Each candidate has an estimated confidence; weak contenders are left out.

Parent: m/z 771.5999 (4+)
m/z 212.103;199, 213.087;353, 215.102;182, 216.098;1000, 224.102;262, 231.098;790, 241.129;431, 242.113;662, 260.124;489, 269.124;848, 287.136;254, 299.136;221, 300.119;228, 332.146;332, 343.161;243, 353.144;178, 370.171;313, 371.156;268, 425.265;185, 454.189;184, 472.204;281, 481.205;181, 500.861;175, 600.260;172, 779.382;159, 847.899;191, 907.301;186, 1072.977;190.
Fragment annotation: 425.265 is y3, 779.382 is y12++, 847.899 is y13++, 1072.977 is y17++, 216.098 is b3, 287.136 is b4, 269.124 is b4-H2O, 370.171 is b5-H2O, 600.260 is b7-H2O, 242.113 is int. SAT-H2O, 260.124 is int. SAT, 332.146 is int. TET
Match: GASATETSAYSESFHEMNEDTKREHLR, 60%

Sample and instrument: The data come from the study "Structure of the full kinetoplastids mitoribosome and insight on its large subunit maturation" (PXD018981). Organisms in this study: Leishmania tarentolae and Trypanosoma cruzi cruzi. Enzyme: trypsin. Note that the data were acquired on Q Exactive with HCD fragmentation.